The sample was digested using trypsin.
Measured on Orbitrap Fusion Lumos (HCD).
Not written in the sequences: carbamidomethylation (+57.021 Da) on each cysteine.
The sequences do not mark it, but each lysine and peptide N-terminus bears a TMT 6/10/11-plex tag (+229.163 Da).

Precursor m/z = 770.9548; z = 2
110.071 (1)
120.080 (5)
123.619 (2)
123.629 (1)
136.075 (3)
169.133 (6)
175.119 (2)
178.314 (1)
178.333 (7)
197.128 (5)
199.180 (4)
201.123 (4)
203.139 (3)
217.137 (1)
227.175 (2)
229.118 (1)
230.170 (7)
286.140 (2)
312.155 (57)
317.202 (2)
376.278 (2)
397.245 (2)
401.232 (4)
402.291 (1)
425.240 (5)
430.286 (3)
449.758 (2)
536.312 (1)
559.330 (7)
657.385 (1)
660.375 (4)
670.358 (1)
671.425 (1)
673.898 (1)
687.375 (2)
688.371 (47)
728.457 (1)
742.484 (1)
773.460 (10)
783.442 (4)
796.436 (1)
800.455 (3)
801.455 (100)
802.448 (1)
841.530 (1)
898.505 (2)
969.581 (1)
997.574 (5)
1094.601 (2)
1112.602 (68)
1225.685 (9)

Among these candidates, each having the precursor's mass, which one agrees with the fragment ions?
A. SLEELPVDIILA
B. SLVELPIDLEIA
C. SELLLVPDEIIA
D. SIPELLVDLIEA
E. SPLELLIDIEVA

Answer: A (SLEELPVDIILA).

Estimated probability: 0.99
Fragment ions:
* 801.46 = b5
* 1112.60 = b8
* 312.16 = PVD internal
* 688.37 = b4
* 773.46 = a5
* 1225.69 = b9
* 230.17 = cleaved tag
* 559.33 = b3
* 169.13 = PV-CO internal
* 425.24 = LPVD internal
* 197.13 = PV internal
* 997.57 = b7
* 783.44 = b5-H2O
* 199.18 = II-CO internal
* 201.12 = DI-CO internal
* 660.38 = a4
* 203.14 = y2
* 430.29 = b2
* 898.51 = b6
* 227.18 = II internal
* 317.20 = b1
* 1094.60 = b8-H2O
* 969.58 = a7
* 670.36 = b4-H2O
* 229.12 = DI internal
* 402.29 = a2